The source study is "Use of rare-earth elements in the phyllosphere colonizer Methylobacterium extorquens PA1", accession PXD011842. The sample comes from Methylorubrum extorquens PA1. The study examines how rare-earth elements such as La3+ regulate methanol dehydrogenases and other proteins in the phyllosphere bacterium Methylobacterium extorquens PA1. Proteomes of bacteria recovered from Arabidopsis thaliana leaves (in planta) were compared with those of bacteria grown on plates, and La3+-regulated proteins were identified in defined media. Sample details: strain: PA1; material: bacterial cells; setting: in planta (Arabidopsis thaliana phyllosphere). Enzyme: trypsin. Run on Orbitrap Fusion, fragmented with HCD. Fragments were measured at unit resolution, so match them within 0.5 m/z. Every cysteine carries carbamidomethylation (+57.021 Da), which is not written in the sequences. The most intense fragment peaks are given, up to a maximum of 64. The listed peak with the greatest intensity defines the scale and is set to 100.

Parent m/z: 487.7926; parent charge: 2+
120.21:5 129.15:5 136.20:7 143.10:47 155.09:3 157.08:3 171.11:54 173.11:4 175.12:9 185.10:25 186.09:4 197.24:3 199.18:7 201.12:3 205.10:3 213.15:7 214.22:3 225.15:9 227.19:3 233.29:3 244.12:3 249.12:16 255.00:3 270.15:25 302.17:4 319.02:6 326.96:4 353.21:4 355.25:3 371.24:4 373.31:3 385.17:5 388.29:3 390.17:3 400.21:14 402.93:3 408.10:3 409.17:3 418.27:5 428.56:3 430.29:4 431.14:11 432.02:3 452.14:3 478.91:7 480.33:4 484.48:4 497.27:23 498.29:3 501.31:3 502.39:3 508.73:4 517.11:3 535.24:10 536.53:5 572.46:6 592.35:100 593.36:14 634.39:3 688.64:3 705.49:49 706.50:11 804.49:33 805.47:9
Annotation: 175.12: y1 +R, 388.29: y3 +NV, 535.24: y4 +F, 592.35: y5 +G, 705.49: y6 +I, 804.49: y7 +V, 171.11: b2 +AV, 270.15: b3 +V, 157.08: y1-H2O, 371.24: y3-NH3, 143.10: a2, 355.25: a4, 120.21: immonium F, 593.36: y5 iso1, 706.50: y6 iso1, 805.47: y7 iso1
Likeliest peptide: AVVIGFNVR
Chance of being right: 0.99
Formula: C45H75N13O11
Precursor error: -0.3 ppm
Cleavages seen: 6 of 8
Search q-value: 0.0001
Residues whose order the peaks leave open: A1-V2, N7-V8